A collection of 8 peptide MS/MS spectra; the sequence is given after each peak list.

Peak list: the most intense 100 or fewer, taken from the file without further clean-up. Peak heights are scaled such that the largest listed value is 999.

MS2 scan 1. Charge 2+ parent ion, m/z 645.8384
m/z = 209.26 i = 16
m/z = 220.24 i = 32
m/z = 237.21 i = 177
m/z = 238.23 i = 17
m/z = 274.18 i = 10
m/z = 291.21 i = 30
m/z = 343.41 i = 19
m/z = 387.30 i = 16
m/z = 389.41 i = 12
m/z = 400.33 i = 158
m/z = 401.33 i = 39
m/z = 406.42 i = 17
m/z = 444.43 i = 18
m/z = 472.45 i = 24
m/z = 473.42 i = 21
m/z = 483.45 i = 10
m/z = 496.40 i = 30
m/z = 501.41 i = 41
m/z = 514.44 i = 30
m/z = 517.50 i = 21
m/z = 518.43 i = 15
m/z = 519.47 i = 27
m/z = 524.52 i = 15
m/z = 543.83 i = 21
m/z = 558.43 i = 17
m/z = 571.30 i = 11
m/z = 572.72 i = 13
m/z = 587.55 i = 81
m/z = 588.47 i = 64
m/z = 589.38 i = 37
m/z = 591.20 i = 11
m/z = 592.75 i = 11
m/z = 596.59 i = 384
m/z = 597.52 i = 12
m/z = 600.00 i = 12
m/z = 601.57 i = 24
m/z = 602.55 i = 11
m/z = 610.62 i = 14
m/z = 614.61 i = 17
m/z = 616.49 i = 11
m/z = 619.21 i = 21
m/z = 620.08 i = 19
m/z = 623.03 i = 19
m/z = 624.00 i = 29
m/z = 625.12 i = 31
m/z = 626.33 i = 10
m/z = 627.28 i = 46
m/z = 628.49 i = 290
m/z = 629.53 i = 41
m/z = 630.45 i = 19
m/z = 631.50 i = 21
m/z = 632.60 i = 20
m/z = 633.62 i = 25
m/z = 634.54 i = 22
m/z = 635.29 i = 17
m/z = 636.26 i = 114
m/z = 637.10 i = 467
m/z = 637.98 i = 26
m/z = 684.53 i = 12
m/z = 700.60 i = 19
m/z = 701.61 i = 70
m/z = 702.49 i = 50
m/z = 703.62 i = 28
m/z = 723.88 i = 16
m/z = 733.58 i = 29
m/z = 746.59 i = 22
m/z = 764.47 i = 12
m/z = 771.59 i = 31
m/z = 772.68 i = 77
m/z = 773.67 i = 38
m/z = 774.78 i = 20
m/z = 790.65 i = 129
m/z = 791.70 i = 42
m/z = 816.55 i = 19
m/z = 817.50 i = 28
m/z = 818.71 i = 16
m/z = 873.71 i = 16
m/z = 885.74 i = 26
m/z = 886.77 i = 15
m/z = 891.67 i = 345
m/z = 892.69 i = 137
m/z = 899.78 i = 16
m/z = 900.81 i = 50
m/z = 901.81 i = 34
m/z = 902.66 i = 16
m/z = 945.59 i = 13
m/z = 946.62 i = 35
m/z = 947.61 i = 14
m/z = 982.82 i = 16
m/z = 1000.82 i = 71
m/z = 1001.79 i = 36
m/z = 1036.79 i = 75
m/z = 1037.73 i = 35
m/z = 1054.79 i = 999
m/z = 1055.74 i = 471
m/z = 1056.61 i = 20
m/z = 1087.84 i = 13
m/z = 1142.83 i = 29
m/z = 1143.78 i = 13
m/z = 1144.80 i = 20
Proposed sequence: VHYTGTLLDGSK
Confidence: high
Peaks accounted for: y3 = 291.21; y5 = 519.47; y7 = 733.58; y8 = 790.65; y9 = 891.67; y10 = 1054.79; y11^2+ = 596.59; b2 = 237.21; b3 = 400.33; b8 = 885.74; b9 = 1000.82; b11 = 1144.80; y10-H2O = 1036.79; y11-H2O^2+ = 587.55; a6 = 631.50; precursor-H2O^2+ = 637.10; b3 isotope = 401.33; y8 isotope = 791.70; b8 isotope = 886.77; y9 isotope = 892.69; b9 isotope = 1001.79; y10 isotope = 1055.74

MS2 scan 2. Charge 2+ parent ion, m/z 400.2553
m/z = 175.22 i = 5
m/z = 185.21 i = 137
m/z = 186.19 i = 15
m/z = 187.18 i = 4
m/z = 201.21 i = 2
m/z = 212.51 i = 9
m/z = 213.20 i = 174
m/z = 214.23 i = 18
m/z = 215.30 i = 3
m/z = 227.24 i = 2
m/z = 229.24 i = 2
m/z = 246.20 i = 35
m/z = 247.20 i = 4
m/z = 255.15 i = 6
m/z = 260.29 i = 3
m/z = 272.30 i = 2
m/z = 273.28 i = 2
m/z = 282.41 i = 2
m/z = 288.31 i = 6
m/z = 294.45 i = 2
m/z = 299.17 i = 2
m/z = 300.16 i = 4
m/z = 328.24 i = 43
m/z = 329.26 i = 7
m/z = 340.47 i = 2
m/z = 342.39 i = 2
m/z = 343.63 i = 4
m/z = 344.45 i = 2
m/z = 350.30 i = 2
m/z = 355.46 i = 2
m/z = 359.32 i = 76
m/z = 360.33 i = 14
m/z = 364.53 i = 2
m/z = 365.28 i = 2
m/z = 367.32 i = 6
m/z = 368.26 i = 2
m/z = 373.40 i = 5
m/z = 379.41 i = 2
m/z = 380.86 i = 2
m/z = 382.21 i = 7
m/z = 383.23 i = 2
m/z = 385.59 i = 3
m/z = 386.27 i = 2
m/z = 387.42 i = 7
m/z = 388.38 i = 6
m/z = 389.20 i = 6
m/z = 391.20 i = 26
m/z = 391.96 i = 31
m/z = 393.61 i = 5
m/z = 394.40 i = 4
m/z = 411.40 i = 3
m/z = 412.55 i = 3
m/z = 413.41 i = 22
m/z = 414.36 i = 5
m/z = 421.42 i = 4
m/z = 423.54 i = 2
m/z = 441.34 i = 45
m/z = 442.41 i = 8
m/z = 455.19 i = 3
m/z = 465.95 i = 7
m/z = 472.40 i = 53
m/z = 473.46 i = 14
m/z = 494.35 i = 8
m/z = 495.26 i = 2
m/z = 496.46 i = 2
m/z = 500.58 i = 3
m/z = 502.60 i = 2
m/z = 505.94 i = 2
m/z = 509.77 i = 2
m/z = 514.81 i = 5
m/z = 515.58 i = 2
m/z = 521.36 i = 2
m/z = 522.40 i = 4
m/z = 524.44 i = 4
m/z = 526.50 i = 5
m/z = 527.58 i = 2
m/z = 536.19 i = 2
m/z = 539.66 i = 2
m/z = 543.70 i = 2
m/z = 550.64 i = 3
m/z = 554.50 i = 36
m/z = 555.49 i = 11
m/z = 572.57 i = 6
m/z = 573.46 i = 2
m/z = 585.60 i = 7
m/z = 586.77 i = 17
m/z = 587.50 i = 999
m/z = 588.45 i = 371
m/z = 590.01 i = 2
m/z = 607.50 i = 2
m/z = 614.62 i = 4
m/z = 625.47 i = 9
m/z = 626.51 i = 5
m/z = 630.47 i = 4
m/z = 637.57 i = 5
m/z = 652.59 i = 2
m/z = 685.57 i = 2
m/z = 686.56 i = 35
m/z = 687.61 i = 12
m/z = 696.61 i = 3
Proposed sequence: LVDILAR
Confidence: high
Peaks accounted for: y2 = 246.20; y3 = 359.32; y4 = 472.40; y5 = 587.50; y6 = 686.56; b2 = 213.20; b3 = 328.24; b4 = 441.34; b5 = 554.50; a2 = 185.21; a4 = 413.41; y3 isotope = 360.33; b4 isotope = 442.41; y4 isotope = 473.46; b5 isotope = 555.49; y5 isotope = 588.45; y6 isotope = 687.61

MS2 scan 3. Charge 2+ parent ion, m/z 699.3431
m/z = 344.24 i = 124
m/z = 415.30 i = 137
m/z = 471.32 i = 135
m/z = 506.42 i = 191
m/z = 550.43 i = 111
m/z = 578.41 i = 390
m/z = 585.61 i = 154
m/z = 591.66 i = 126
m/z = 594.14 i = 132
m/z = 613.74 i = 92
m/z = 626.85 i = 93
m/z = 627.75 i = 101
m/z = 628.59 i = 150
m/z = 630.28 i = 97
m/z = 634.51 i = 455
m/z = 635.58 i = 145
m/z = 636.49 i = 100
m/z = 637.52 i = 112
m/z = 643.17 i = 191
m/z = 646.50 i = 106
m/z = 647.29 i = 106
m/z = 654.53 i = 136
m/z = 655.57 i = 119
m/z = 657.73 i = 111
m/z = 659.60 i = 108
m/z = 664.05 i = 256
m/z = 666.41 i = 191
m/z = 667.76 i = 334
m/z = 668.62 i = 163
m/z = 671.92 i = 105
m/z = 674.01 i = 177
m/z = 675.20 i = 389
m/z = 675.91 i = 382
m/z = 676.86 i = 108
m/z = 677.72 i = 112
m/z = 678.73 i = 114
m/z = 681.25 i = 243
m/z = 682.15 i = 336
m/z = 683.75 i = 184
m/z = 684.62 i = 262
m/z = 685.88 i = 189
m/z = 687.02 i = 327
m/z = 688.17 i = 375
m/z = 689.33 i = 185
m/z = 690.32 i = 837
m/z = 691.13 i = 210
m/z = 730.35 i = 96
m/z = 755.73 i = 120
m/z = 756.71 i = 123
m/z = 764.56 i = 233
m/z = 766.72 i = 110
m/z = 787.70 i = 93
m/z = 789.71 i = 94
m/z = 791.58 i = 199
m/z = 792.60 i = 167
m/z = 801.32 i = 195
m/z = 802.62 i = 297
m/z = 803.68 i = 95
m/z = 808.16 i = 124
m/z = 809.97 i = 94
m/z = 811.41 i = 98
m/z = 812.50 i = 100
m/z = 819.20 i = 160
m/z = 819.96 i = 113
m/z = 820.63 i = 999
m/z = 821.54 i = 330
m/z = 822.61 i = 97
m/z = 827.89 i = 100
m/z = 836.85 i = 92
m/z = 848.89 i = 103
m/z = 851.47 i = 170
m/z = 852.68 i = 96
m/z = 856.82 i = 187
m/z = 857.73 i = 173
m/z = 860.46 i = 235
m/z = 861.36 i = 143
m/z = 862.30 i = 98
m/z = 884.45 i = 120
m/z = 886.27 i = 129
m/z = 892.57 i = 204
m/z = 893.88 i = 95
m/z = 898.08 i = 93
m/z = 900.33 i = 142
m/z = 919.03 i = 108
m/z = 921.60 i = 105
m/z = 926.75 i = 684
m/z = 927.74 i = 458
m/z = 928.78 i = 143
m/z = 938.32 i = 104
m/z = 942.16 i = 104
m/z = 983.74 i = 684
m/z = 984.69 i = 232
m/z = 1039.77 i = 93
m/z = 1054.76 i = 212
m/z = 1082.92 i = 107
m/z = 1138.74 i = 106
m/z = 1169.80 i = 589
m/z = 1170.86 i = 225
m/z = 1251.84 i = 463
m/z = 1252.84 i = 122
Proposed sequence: VEDAYWQM(+15.99)VIK
Confidence: high
Peaks accounted for: y4 = 506.42; y5 = 634.51; y6 = 820.63; y7 = 983.74; y8 = 1054.76; y9 = 1169.80; y9^2+ = 585.61; b4 = 415.30; b5 = 578.41; b6 = 764.56; b7 = 892.57; b9 = 1138.74; b10 = 1251.84; precursor-H2O^2+ = 690.32; y5 isotope = 635.58; y6 isotope = 821.54; y7 isotope = 984.69; y9 isotope = 1170.86; b10 isotope = 1252.84

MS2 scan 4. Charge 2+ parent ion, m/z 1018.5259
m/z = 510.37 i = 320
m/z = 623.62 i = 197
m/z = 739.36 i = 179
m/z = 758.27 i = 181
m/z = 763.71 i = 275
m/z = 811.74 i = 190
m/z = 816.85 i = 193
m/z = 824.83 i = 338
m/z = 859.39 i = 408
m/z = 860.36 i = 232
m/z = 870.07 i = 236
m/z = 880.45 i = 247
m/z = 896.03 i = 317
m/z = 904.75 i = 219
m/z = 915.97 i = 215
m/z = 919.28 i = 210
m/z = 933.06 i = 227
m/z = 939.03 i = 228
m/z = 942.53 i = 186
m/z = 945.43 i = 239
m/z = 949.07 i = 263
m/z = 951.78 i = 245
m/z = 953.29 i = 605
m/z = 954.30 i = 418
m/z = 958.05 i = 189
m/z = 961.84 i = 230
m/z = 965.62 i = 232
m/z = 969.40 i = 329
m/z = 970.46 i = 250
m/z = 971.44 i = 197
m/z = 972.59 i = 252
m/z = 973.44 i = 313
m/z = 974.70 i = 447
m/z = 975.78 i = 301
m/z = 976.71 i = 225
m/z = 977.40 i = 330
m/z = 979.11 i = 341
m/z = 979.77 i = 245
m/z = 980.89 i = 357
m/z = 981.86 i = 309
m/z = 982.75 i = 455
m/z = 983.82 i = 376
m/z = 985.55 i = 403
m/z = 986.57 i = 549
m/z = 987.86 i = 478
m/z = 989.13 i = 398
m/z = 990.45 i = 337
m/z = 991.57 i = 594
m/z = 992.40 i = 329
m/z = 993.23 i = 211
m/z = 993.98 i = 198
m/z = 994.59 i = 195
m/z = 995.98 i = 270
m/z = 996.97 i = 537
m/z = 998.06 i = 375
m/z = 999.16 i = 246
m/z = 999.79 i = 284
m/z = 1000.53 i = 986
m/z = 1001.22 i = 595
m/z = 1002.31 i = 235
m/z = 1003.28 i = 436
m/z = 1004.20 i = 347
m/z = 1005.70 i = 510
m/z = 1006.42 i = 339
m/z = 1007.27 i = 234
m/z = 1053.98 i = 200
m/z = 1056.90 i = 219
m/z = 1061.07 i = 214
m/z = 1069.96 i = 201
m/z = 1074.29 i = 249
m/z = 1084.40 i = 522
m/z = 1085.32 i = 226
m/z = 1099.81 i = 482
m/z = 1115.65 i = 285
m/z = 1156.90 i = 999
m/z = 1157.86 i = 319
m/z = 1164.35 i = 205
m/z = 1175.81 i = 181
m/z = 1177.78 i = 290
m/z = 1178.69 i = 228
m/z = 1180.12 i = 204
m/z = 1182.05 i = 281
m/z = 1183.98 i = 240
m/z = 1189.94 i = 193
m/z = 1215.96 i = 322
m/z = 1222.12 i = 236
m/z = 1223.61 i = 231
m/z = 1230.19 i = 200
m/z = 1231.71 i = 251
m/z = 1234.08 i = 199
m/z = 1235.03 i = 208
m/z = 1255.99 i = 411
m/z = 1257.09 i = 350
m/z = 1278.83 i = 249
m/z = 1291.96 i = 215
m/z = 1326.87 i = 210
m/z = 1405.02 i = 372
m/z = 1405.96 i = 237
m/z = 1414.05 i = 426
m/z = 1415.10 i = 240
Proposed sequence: (-17.03)-QADIVISAVGPAQIHDQYK
Confidence: fairly high
Protein's organism: Selaginella moellendorffii
Peaks accounted for: y9 = 1099.81; y10 = 1156.90; y11 = 1255.99; y12 = 1326.87; y13 = 1414.05; b5 = 510.37; b6 = 623.62; b13 = 1234.08; b8-H2O = 763.71; y10 isotope = 1157.86; y11 isotope = 1257.09; y13 isotope = 1415.10

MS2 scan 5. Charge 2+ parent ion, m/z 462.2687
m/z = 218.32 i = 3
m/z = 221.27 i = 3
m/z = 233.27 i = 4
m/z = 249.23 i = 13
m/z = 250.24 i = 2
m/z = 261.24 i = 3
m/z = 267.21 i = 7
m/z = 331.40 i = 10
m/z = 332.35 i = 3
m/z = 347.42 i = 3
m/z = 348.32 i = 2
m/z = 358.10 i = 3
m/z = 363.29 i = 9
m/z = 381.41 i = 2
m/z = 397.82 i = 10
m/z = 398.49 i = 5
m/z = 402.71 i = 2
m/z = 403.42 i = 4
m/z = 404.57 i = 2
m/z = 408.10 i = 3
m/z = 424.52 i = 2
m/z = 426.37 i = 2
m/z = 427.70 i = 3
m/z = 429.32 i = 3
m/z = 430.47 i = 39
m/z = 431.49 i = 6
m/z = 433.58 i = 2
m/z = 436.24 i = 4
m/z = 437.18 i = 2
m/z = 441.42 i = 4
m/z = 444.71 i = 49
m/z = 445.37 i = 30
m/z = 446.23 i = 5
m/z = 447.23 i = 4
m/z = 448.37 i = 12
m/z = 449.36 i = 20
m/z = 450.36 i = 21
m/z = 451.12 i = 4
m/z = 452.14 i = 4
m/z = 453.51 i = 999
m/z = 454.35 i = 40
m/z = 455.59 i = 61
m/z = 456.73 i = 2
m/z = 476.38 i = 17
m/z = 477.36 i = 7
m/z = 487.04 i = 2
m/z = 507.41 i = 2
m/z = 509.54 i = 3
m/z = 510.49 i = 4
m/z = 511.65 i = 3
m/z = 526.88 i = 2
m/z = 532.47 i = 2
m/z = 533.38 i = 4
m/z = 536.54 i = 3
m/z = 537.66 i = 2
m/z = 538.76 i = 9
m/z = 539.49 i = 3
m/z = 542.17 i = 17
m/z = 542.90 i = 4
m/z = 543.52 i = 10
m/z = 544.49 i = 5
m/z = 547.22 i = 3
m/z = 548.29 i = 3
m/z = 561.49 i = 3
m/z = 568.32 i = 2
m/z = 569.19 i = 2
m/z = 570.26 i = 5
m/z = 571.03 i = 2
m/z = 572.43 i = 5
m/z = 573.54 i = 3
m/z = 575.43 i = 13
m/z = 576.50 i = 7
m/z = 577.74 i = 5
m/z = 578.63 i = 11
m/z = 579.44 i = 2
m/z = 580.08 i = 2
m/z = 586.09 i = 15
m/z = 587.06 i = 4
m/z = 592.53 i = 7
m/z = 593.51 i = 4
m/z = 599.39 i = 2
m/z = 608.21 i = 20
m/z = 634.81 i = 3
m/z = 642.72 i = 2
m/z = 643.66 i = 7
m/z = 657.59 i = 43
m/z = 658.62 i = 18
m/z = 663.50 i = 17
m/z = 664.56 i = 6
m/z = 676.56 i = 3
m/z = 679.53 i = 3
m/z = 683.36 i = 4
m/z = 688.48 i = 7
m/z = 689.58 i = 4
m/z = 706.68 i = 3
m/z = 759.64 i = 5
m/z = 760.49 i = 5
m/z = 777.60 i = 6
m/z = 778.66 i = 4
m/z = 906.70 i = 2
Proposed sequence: EHNIVLAK
Confidence: fairly high
Protein's organism: Selaginella moellendorffii
Peaks accounted for: y4 = 430.47; y6 = 657.59; precursor-H2O^2+ = 453.51; y4 isotope = 431.49; y6 isotope = 658.62

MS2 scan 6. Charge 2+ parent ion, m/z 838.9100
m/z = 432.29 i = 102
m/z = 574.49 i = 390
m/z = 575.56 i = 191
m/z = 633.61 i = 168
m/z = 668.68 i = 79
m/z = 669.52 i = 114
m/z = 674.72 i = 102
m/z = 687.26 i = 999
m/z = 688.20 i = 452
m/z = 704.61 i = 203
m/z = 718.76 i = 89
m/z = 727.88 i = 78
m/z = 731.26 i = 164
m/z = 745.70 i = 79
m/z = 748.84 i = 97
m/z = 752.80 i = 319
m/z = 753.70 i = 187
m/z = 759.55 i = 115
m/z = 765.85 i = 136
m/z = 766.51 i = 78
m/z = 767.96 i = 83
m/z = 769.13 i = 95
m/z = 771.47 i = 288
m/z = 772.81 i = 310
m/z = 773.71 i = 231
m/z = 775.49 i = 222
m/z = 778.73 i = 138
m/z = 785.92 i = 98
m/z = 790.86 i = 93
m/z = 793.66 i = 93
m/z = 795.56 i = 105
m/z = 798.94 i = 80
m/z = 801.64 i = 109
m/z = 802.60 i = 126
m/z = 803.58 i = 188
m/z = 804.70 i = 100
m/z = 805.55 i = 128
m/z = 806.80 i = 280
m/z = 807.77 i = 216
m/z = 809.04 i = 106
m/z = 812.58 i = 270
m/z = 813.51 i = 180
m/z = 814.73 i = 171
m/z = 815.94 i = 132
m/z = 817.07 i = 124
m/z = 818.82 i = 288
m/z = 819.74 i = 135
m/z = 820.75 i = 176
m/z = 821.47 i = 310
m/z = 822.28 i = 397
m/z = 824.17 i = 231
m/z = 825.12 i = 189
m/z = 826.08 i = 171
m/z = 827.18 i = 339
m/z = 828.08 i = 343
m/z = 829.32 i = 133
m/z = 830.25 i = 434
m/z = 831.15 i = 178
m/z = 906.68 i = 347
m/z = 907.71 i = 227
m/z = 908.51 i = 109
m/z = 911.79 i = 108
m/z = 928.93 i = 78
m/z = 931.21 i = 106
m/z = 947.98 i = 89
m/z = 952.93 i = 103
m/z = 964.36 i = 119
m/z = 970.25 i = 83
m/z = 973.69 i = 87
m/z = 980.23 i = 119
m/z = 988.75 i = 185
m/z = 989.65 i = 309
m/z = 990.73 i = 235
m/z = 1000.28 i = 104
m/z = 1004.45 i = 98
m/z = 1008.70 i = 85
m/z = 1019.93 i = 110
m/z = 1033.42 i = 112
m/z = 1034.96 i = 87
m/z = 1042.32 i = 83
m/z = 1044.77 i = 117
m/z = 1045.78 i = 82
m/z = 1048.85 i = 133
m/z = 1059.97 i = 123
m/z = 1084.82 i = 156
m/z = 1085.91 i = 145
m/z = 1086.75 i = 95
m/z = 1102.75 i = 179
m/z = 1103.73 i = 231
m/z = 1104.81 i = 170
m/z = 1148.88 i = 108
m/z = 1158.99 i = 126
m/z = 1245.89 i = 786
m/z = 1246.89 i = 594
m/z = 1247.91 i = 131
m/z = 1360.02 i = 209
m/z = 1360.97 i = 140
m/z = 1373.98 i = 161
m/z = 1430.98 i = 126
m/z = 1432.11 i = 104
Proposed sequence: M(+15.99)VANPEIAMAFQNPK
Confidence: high
Peaks accounted for: y5 = 633.61; y6 = 704.61; y8 = 906.68; y10 = 1148.88; y11 = 1245.89; y12 = 1360.02; y13 = 1430.98; b4 = 432.29; b7 = 771.47; b9 = 973.69; b10 = 1044.77; precursor-H2O^2+ = 830.25; y8 isotope = 907.71; b10 isotope = 1045.78; y11 isotope = 1246.89; y12 isotope = 1360.97; y13 isotope = 1432.11

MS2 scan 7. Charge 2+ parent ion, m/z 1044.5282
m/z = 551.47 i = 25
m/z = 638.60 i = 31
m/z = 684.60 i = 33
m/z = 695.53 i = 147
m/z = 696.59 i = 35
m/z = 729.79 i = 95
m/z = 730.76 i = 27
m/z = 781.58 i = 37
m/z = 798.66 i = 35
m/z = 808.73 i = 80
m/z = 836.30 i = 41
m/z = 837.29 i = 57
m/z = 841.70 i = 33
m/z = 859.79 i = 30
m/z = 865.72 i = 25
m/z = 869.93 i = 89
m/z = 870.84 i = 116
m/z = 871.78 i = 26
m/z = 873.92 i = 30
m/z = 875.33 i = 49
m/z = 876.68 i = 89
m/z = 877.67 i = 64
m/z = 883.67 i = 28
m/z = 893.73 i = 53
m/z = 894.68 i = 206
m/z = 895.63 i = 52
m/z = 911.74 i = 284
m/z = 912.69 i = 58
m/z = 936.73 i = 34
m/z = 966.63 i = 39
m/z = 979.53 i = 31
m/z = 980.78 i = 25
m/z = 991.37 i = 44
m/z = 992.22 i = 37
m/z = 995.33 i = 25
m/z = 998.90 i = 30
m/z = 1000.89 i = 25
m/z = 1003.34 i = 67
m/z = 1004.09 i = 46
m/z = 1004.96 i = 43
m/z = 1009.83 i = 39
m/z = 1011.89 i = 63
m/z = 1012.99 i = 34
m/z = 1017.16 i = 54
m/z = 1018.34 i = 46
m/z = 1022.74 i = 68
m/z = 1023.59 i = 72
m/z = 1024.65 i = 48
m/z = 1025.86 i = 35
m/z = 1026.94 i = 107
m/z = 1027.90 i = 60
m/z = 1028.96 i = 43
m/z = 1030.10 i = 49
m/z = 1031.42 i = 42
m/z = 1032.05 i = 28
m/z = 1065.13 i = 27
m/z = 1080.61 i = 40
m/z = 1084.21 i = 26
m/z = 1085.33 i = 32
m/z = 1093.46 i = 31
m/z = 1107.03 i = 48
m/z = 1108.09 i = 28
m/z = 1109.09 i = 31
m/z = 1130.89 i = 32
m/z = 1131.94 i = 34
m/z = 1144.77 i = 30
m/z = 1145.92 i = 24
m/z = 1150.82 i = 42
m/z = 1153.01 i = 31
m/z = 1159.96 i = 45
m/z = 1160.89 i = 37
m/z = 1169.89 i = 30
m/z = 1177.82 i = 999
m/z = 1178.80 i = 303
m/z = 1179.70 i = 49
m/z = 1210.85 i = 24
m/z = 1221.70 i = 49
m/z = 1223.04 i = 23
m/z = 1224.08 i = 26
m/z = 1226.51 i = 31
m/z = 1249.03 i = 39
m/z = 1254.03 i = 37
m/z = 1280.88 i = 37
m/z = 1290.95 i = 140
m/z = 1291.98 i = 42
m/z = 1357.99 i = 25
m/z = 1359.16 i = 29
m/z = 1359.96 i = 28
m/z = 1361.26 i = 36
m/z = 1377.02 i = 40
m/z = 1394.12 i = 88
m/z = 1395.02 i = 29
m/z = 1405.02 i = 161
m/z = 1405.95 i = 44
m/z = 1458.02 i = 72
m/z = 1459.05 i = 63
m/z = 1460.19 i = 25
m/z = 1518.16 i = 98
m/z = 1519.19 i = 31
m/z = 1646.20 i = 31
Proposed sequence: GVNATQLNLPGSQIGSFNDR
Confidence: high
Peaks accounted for: y4 = 551.47; y5 = 638.60; y6 = 695.53; y7 = 808.73; y8 = 936.73; y11 = 1177.82; y12 = 1290.95; y13 = 1405.02; y14 = 1518.16; y15 = 1646.20; b7 = 684.60; b8 = 798.66; b9 = 911.74; b12 = 1153.01; b13 = 1280.88; b14 = 1394.12; b8-NH3 = 781.58; b9-H2O = 893.73; b9-NH3 = 894.68; b14-NH3 = 1377.02; a9 = 883.67; y6 isotope = 696.59; b9-NH3 isotope = 895.63; b9 isotope = 912.69; y11 isotope = 1178.80; y12 isotope = 1291.98; b14 isotope = 1395.02; y13 isotope = 1405.95; y14 isotope = 1519.19

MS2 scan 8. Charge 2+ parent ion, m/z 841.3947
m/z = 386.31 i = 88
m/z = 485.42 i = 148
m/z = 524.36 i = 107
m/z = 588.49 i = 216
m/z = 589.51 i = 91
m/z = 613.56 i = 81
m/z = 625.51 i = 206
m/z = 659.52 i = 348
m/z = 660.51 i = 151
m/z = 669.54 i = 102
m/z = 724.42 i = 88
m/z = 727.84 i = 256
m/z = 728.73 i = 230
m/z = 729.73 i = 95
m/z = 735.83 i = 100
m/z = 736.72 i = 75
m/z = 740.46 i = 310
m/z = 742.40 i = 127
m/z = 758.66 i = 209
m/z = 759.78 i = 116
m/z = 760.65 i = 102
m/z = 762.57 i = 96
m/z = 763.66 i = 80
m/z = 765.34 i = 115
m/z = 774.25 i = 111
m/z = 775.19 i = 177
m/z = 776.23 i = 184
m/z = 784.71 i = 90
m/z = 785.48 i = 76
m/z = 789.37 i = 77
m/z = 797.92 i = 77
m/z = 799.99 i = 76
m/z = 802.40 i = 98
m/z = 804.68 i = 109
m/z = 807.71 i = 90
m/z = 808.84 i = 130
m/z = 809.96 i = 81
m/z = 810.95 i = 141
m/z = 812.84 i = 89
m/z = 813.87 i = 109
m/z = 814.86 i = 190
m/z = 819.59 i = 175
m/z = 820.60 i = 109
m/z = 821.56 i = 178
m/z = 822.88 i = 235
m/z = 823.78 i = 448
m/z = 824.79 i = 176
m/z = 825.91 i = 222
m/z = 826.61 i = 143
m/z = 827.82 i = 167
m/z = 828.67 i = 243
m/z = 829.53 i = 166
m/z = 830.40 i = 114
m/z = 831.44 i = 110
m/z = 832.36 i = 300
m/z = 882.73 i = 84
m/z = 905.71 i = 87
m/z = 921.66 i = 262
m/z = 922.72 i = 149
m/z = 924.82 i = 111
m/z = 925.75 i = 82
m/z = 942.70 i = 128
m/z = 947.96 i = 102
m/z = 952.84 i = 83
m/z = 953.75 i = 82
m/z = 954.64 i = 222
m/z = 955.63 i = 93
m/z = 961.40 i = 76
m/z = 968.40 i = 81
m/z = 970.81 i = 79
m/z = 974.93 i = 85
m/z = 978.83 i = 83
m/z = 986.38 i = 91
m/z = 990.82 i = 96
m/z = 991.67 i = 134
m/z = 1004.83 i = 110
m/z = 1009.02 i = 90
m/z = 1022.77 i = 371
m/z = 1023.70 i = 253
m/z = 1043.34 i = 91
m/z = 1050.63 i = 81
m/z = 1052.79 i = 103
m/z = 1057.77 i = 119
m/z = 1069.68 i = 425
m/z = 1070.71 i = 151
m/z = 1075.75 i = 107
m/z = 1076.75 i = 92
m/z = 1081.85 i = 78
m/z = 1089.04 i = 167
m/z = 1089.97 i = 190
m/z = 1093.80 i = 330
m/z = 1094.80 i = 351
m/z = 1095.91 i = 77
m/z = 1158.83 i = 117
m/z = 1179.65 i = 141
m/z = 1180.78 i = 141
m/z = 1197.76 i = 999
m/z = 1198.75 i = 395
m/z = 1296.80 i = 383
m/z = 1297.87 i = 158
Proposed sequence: ASNLVQDDVDTWYR
Confidence: high
Peaks accounted for: y3 = 524.36; y4 = 625.51; y5 = 740.46; y7 = 954.64; y8 = 1069.68; y9 = 1197.76; y10 = 1296.80; y12^2+ = 762.57; b4 = 386.31; b5 = 485.42; b6 = 613.56; b9 = 942.70; y6-H2O = 821.56; y9-H2O = 1179.65; precursor-H2O^2+ = 832.36; y7 isotope = 955.63; y8 isotope = 1070.71; y9 isotope = 1198.75; y10 isotope = 1297.87

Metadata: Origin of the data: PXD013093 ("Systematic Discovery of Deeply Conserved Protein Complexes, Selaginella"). organism=Selaginella moellendorffii. enzyme=trypsin. The peptides were measured on Orbitrap Fusion Lumos. Low-resolution MS/MS; allow 0.5 m/z on fragment masses.